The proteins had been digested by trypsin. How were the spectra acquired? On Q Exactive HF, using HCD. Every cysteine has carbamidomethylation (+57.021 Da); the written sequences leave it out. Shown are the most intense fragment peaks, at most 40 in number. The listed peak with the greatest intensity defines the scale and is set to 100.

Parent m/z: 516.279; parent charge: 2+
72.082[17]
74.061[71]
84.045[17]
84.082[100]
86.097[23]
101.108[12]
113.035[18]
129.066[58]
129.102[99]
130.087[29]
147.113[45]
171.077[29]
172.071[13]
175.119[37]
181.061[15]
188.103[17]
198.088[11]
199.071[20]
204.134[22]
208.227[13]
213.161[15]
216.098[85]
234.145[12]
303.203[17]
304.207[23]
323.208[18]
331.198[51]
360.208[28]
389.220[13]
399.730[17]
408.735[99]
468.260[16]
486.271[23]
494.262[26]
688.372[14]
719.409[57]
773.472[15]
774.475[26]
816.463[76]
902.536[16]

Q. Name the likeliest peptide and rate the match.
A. TNPPKYPSK (prob. 0.99)

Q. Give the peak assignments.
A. K-NH3 immonium 84.082 | y1-H2O 129.102 | y7 2+ 408.735 | b2 216.098 | y7 816.463 | a1 74.061 | y6 719.409 | y3 331.198 | y1 147.113 | y1-NH3 130.087 | y6 2+ 360.208 | y4 494.262 | PPKY internal 486.271 | b2-NH3 199.071 | PPK internal 323.208 | y7-H2O 2+ 399.730 | a2 188.103 | PKY internal 389.220 | K immonium 101.108 | y2 234.145 | b2-H2O 198.088

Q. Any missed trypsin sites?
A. Yes; the enzyme missed 1, after K5.

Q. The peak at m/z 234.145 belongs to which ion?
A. You are looking at y2 at m/z 234.145, which corresponds to the last 2 residues (SK), charge 1+.

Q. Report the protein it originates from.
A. Cadherin domain-containing protein (PCDH1, A0ABI8AH08), residues 1024 to 1032.